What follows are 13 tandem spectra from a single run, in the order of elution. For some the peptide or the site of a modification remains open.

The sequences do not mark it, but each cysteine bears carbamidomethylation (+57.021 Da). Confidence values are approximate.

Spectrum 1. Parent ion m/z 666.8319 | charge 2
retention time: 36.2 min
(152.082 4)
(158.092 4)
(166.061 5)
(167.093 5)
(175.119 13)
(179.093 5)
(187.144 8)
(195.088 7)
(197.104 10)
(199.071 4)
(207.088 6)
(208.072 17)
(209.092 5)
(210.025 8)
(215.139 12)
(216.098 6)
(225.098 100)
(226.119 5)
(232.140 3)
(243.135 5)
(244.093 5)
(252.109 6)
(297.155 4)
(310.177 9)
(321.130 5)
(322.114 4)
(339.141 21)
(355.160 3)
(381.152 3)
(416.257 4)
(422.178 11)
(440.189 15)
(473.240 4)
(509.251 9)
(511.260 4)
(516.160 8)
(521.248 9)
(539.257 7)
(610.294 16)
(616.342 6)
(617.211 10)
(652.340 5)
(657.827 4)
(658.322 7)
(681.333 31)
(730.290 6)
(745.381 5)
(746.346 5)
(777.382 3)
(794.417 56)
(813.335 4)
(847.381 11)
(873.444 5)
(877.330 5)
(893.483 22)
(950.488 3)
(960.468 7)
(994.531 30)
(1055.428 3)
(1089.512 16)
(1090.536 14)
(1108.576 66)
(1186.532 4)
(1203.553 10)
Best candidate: AH(ox)NTVLATGGYGR [tentative, 40%]
Assigned peaks: y1-NH3 = 158.092 | y1 = 175.119 | a2 = 197.104 | b2-H2O = 207.088 | internal-NT = 216.098 | b2 = 225.098 | y2 = 232.140 | b3-H2O = 321.130 | b3-NH3 = 322.114 | b3 = 339.141 | b4-H2O = 422.178 | b4 = 440.189 | y5 = 509.251 | a5 = 511.260 | b5-H2O = 521.248 | b5 = 539.257 | y6 = 610.294 | b6 = 652.340 | p-H2O++ = 657.827 | p-NH3++ = 658.322 | y7 = 681.333 | y8-NH3 = 777.382 | y8 = 794.417 | y9 = 893.483 | y10 = 994.531 | y11 = 1108.576

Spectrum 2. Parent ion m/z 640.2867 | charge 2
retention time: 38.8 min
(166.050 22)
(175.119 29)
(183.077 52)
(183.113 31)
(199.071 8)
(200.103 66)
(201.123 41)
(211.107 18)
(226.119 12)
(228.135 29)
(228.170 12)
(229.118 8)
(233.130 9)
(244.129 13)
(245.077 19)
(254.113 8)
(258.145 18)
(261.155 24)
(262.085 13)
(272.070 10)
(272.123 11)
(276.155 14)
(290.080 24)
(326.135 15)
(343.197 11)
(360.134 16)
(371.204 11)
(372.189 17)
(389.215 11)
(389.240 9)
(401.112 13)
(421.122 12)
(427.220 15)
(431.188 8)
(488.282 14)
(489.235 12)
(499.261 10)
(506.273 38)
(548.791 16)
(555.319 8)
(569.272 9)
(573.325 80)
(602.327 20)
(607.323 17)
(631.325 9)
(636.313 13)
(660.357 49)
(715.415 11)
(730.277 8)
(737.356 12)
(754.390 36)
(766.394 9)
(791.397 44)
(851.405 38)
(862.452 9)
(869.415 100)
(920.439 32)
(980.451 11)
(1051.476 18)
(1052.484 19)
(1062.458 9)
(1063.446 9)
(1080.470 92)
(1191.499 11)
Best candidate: AQCEMSP(ox)ALEK [leaning, 75%]
Assigned peaks: b2-NH3 = 183.077 | b2 = 200.103 | internal-SP(ox)A-H2O = 254.113 | y2-H2O = 258.145 | internal-SP(ox)A = 272.123 | y2 = 276.155 | b3 = 360.134 | y3 = 389.240 | internal-CEM = 421.122 | internal-P(ox)ALE = 427.220 | y5-H2O = 555.319 | y5 = 573.325 | y6 = 660.357 | y7 = 791.397 | y8 = 920.439 | y9-H2O = 1062.458 | y9-NH3 = 1063.446 | y9 = 1080.470 | y10-NH3 = 1191.499

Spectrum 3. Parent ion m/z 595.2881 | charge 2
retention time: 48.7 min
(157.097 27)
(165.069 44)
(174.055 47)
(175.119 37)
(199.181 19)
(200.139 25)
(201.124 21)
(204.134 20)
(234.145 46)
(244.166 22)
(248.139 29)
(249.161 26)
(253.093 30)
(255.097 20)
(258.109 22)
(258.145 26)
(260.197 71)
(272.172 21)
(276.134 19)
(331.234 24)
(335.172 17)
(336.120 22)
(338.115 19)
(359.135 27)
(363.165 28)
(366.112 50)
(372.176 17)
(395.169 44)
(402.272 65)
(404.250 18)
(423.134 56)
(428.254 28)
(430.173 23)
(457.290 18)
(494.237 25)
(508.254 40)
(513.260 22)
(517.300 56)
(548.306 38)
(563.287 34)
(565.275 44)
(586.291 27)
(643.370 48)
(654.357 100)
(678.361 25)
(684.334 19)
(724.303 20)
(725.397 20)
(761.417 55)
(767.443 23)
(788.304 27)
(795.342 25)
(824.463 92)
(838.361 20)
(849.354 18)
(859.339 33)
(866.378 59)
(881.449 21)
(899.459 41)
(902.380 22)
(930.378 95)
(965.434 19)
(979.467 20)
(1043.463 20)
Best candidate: M(ox)W(diox)GLHDAAIK [fairly confident, 90%]
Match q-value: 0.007; Residues the ladder does not order: M1-W2
Assigned peaks: internal-DAA = 258.109 | y2 = 260.197 | y3 = 331.234 | a2 = 338.115 | b3-CH4SO = 359.135 | b2 = 366.112 | internal-HDAA = 395.169 | y4 = 402.272 | b3 = 423.134 | b7++ = 430.173 | y9-NH3++ = 513.260 | y5 = 517.300 | p-CH4SO++ = 563.287 | y6 = 654.357 | b6-CH4SO = 724.303 | y7 = 767.443 | b6 = 788.304 | b7-CH4SO = 795.342 | y8 = 824.463 | b7 = 859.339 | b8-CH4SO = 866.378 | a8 = 902.380 | b8 = 930.378 | b9-CH4SO = 979.467 | b9 = 1043.463

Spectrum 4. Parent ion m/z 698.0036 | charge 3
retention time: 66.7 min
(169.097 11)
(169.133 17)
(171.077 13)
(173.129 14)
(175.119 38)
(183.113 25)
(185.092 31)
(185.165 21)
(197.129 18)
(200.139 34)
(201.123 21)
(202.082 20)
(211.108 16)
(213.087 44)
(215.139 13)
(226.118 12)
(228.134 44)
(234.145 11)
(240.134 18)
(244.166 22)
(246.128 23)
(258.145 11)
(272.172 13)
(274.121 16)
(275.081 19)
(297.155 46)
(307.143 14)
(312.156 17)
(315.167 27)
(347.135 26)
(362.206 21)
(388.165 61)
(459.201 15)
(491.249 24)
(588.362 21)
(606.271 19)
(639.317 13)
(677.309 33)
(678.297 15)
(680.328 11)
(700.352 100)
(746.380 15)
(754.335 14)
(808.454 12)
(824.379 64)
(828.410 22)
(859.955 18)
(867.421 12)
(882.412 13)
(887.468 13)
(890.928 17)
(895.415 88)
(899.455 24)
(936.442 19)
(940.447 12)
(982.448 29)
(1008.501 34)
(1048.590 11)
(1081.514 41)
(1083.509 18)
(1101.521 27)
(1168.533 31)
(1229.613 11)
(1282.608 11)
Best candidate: DPVSTSFEKW(ox)AQPGHFSR [tentative, 40%]
Assigned peaks: y1 = 175.119 | a2 = 185.092 | b2 = 213.087 | internal-AQP = 297.155 | b3 = 312.156 | y6 = 700.352 | y7 = 828.410 | y8-NH3 = 882.412 | y15++ = 890.928 | y8 = 899.455 | y9-H2O = 1083.509 | y9 = 1101.521 | y10 = 1229.613

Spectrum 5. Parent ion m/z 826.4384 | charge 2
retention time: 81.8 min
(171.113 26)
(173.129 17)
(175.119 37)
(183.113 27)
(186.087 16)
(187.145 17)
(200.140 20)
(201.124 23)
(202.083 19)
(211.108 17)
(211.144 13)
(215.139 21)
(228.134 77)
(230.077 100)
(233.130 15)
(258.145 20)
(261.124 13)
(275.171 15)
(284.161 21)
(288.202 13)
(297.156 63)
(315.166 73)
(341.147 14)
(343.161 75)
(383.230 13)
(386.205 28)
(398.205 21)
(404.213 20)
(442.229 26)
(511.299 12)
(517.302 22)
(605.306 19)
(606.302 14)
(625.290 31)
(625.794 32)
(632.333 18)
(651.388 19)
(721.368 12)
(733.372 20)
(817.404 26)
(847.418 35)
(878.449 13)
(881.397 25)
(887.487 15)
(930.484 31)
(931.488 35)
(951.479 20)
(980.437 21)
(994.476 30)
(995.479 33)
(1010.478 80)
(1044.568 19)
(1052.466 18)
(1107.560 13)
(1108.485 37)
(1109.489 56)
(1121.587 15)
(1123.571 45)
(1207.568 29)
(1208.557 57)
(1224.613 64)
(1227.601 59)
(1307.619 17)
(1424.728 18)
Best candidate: VAGTEAGITSLQM(ox)DIK selected as M+2 [doubtful, 30%]
Assigned peaks: b2 = 171.113 | a3 = 200.140 | b3 = 228.134 | y8-CH4SO = 887.487 | y8 = 951.479 | y10 = 1121.587

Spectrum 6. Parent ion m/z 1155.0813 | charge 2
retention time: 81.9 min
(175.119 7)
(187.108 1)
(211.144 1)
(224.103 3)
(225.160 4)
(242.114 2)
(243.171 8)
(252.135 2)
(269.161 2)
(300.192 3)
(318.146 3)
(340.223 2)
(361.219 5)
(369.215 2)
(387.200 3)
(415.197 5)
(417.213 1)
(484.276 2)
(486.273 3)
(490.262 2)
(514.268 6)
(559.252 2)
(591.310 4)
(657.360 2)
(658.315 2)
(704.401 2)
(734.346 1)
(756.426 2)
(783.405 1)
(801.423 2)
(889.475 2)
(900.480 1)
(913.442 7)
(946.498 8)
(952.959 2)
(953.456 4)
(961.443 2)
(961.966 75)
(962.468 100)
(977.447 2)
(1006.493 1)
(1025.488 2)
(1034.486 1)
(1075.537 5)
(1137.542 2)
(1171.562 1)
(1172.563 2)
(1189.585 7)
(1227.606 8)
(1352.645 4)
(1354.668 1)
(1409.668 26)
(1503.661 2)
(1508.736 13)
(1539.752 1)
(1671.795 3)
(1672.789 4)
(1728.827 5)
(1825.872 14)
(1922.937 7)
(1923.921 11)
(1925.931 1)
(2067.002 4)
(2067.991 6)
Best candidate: no reliable match

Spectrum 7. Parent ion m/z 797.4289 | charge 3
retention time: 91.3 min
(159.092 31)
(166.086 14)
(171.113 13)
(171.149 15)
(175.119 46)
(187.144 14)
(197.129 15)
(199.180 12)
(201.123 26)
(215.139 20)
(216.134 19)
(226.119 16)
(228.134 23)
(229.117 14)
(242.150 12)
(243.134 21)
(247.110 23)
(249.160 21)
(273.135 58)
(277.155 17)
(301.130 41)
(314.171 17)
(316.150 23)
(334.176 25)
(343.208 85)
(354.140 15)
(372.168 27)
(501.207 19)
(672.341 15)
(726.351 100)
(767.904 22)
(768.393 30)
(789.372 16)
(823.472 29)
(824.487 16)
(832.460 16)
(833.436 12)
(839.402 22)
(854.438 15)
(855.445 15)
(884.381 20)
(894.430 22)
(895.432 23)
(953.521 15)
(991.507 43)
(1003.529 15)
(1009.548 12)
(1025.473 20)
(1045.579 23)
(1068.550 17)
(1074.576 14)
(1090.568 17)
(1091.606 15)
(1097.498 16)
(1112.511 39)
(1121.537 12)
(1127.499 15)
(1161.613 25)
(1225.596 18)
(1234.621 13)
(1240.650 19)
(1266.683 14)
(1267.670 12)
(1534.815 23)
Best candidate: NWAELIKPQQLDVKPGNDPAR selected as M+1 [confident, 98%]
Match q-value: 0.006; Residues the ladder does not order: N1-W2, L5-K7, P8-L11, P15-D18, P19-A20
Assigned peaks: imm. W = 159.092 | y1 = 175.119 | a2 = 273.135 | b2 = 301.130 | internal-AEL = 314.171 | y3 = 343.208 | b3 = 372.168 | b4 = 501.207 | y7 = 726.351 | y14++ = 767.904 | b14-H2O++ = 823.472 | b14++ = 832.460 | y8 = 854.438 | y8 13C = 855.445 | y9 = 953.521 | y18++ = 1009.548 | y10 = 1068.550 | y14 = 1534.815

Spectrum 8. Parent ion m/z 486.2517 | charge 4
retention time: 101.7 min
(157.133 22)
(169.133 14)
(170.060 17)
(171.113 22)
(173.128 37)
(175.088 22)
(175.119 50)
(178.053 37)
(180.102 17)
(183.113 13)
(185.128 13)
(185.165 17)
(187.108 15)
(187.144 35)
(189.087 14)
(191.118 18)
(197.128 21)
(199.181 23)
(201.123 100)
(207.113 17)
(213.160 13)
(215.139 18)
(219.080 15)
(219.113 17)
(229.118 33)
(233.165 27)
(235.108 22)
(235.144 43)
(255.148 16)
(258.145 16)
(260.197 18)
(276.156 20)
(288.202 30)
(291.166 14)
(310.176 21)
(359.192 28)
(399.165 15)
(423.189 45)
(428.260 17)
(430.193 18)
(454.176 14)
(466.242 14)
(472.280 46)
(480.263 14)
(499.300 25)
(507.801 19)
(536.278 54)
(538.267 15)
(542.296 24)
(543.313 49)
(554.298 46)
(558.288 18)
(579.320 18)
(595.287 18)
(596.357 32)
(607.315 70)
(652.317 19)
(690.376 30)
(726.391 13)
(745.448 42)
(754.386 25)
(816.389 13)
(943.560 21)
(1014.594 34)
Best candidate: KGEDKW(ox)VDTIFALM(ox)EK [leaning, 70%]
Assigned peaks: y2-H2O = 258.145 | y2 = 276.156 | y3-CH4SO = 359.192 | y3 = 423.189 | b4 = 430.193 | y4-CH4SO = 472.280 | y4 = 536.278 | b9++ = 538.267 | y5-CH4SO = 543.313 | b5 = 558.288 | y5 = 607.315 | y6 = 754.386

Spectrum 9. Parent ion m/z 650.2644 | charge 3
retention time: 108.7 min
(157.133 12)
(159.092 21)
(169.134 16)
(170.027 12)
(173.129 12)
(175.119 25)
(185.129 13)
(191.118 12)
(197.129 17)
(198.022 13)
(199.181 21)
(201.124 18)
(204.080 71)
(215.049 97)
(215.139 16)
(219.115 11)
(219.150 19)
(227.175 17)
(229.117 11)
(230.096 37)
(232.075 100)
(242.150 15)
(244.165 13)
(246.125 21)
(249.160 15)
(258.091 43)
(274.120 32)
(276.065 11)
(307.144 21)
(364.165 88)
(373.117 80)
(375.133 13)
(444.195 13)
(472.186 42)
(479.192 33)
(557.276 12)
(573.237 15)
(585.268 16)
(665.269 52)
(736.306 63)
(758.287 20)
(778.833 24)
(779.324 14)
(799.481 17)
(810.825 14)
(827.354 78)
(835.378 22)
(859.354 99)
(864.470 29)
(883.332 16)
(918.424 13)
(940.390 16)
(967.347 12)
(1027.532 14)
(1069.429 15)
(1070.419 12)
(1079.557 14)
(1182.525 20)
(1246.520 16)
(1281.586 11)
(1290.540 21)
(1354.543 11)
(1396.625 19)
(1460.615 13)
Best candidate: ACPCDVLEM(ox)VAWDGCK + a sodium ion in place of a proton (+21.982 Da) (site open) [fairly confident, 90%]
Assigned peaks: imm. W = 159.092 | a2 = 204.080 | b2 = 232.075 | y2 = 307.144 | y3 = 364.165 | internal-PCD = 373.117 | internal-CDV = 375.133 | internal-PCDV = 472.186 | y4 = 479.192 | y14+++ = 573.237 | internal-PCDVL = 585.268 | y5 = 665.269 | y6 = 736.306 | y13-CH4SO++ = 778.833 | y13++ = 810.825 | y14-CH4SO++ = 827.354 | y7 = 835.378 | y14++ = 859.354 | y10-CH4SO = 1182.525 | y10 = 1246.520 | y11-CH4SO = 1281.586 | y12-CH4SO = 1396.625 | y12 = 1460.615

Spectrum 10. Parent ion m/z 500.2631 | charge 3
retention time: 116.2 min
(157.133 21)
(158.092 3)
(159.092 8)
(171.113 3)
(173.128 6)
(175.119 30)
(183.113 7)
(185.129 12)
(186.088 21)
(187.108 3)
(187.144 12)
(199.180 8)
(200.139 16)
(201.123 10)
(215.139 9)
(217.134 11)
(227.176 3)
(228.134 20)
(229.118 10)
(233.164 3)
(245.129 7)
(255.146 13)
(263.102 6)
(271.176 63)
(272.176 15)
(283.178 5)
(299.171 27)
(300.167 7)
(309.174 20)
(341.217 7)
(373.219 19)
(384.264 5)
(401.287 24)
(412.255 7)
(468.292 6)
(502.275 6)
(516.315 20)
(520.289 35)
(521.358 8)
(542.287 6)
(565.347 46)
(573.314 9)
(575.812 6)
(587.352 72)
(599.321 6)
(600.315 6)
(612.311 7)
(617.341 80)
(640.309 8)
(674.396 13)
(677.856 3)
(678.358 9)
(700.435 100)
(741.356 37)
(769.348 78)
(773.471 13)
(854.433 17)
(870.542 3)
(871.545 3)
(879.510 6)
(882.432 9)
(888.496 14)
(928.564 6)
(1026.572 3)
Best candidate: GSGFVAVEIPFTPR plus a sodium ion in place of a proton (+21.982 Da), site not determined [fairly confident, 90%]
Assigned peaks: y1-NH3 = 158.092 | y1 = 175.119 | y2-NH3 = 255.146 | y5-H2O++ = 300.167 | y5++ = 309.174 | y3 = 373.219 | y4-H2O = 502.275 | y4 = 520.289 | y10++ = 575.812 | b7-H2O = 600.315 | y5 = 617.341 | y12++ = 677.856 | a8 = 741.356 | b8 = 769.348 | a9 = 854.433 | b9 = 882.432

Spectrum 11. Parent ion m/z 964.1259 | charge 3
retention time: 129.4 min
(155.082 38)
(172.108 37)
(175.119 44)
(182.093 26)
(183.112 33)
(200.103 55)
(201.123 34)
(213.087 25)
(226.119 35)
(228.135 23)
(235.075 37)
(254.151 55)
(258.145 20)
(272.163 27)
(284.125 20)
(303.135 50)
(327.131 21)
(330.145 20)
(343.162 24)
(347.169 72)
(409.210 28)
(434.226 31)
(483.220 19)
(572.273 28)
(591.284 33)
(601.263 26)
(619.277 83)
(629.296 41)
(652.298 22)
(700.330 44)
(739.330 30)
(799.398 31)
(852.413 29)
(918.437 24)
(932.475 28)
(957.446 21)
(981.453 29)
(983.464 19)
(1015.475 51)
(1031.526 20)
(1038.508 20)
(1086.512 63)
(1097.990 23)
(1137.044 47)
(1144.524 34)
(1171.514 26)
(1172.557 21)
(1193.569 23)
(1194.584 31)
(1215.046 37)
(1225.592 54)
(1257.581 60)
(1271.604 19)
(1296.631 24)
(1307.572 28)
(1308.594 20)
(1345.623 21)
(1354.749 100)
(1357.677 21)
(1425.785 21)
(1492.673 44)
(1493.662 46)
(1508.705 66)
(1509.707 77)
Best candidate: not identified

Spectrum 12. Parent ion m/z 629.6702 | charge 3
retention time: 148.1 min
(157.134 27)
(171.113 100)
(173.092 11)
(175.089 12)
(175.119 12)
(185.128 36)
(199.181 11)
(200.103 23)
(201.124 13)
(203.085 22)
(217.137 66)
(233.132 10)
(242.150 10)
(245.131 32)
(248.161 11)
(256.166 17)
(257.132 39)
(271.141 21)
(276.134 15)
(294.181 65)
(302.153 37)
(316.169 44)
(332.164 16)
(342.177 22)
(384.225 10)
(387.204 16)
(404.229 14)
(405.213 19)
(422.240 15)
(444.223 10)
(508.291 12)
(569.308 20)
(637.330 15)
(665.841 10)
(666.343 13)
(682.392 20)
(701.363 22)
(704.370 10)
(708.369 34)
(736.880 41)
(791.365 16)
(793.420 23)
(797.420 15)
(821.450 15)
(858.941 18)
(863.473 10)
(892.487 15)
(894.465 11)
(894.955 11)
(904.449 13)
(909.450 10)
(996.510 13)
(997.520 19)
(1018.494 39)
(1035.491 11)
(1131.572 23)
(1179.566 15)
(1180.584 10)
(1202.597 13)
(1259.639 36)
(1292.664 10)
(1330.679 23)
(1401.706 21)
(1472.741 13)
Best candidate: VAMLAATGM(ox)IVQDLYKF [doubtful, 35%]
Assigned peaks: b2 = 171.113 | internal-LAA = 256.166 | y2 = 294.181 | b3 = 302.153 | internal-AML = 316.169 | y11++ = 665.841 | y11++ 13C = 666.343 | y12++ = 701.363 | y13++ = 736.880 | y14++ = 793.420 | y15++ = 858.941 | y16++ = 894.465 | y11 = 1330.679 | y12 = 1401.706 | y13 = 1472.741

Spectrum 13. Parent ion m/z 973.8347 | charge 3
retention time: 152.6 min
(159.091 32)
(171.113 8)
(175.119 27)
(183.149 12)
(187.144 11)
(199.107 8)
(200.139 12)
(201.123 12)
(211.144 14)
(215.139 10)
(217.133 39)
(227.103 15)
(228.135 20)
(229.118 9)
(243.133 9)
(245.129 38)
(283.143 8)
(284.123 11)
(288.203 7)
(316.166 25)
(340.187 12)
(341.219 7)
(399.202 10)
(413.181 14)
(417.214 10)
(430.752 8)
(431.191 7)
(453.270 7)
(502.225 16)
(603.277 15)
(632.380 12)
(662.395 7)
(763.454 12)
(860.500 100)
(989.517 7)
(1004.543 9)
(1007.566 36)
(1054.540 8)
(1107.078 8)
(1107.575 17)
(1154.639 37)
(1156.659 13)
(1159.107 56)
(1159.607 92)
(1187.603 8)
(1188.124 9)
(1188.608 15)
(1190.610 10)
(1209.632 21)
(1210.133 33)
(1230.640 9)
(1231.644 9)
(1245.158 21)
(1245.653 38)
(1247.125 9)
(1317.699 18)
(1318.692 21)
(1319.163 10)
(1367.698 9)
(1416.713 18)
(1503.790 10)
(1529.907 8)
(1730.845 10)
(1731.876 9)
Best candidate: ADPFATPLEILPEWYFFPTFNLLR + a sodium ion in place of a proton (+21.982 Da) (site open) [fairly confident, 90%]
Assigned peaks: imm. W = 159.091 | internal-TP-CO = 171.113 | y1 = 175.119 | internal-PL-CO = 183.149 | internal-TP = 199.107 | internal-NL-CO = 200.139 | internal-PL = 211.144 | internal-PF-CO = 217.133 | internal-PE = 227.103 | internal-NL = 228.135 | internal-PF = 245.129 | b3 = 284.123 | y2 = 288.203 | internal-PFA = 316.166 | internal-LPE = 340.187 | internal-NLL = 341.219 | b4-H2O = 413.181 | internal-PFAT = 417.214 | y7++ = 430.752 | b4 = 431.191 | internal-ILPE = 453.270 | b5 = 502.225 | b6 = 603.277 | y5 = 662.395 | y6 = 763.454 | y7 = 860.500 | y8 = 1007.566 | y9 = 1154.639 | y18++ = 1159.107 | y18++ 13C = 1159.607 | b11 = 1190.610 | y19++ = 1209.632 | y19++ 13C = 1210.133 | y20++ = 1245.158 | y20++ 13C = 1245.653 | y10 = 1317.699 | y21++ = 1318.692 | b13 = 1416.713 | y11 = 1503.790

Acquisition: The proteins underwent trypsin digestion. Acquired on Q Exactive.